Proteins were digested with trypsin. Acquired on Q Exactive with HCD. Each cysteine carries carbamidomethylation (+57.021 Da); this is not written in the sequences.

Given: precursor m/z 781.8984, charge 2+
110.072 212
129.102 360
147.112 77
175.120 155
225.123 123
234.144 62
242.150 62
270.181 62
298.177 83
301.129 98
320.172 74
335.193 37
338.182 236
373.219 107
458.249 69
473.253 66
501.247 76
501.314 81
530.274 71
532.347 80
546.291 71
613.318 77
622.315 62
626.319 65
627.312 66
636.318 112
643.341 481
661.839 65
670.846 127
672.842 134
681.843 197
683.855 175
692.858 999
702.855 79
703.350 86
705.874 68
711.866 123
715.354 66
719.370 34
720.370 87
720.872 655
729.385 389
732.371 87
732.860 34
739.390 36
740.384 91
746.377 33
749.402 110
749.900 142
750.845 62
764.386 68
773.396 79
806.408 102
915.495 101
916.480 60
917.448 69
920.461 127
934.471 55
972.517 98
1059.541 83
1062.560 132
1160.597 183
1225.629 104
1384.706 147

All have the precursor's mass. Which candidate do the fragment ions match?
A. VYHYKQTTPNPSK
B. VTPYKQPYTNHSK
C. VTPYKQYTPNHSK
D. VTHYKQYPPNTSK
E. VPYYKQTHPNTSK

Candidate D. b and y ions that find a matching peak: 5 for A, 5 for B, 5 for C, 15 for D and 5 for E.

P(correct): 99%
Assigned peaks:
y6: 643.341
y1-H2O: 129.102
b3: 338.182
imm. H: 110.072
y11++: 681.843
y11-H2O++: 672.842
y9: 1062.560
b7: 920.461
y10: 1225.629
y7: 806.408
b6-NH3: 740.384
y12++: 732.371
parent-NH3++: 773.396
y1: 147.112
y10++: 613.318
b4: 501.247
b3-H2O: 320.172
y5: 546.291
internal THYK: 530.274
y8-NH3: 917.448
a4: 473.253
y6-NH3: 626.319
y2: 234.144
y8: 934.471
y3: 335.193
b6-H2O: 739.390